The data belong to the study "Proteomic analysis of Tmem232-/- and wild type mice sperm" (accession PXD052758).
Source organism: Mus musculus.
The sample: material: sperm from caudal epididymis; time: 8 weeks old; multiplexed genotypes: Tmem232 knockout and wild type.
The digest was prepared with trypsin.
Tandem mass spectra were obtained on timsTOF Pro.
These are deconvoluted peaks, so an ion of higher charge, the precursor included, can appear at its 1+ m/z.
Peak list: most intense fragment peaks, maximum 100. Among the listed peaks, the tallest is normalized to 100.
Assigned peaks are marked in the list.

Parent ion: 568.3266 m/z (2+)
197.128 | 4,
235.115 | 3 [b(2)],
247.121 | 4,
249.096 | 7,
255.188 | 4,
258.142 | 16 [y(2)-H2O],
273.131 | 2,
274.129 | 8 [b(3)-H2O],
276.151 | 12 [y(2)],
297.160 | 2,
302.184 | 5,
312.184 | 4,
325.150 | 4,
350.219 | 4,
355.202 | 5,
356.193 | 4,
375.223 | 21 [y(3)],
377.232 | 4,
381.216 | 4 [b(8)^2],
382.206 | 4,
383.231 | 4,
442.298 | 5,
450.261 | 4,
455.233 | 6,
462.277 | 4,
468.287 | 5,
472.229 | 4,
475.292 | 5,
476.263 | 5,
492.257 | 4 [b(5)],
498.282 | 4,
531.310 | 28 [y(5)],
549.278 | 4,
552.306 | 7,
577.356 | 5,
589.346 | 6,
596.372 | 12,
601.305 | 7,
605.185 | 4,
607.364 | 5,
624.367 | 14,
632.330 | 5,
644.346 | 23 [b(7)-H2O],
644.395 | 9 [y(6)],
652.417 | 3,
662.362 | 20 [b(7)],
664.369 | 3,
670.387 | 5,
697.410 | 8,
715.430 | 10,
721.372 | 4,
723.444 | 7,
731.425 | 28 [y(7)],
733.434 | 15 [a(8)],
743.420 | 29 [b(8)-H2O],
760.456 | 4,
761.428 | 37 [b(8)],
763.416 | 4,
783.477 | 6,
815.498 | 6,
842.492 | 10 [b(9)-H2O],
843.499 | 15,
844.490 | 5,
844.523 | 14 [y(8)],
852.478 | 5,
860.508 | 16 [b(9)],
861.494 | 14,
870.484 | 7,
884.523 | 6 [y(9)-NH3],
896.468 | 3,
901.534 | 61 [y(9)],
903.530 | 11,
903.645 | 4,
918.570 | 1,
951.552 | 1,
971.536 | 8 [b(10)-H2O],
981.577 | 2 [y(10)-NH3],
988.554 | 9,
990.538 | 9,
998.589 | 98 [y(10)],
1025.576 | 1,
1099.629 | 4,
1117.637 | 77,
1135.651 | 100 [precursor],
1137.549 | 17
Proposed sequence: HPGLSIGVVEK
Confidence: 99%
Chemical formula: C51H86N14O15
Precursor error: -0.9 ppm
Explained intensity: 58%
Backbone bonds with an ion: 9 of 10
Protein: L-2-hydroxyglutarate dehydrogenase, mitochondrial (L2hgdh, Q91YP0)
Residues: 72-82
Organism: Mus musculus
Observed mass: 1134.639 Da
Order not shown by the fragments: E10-K11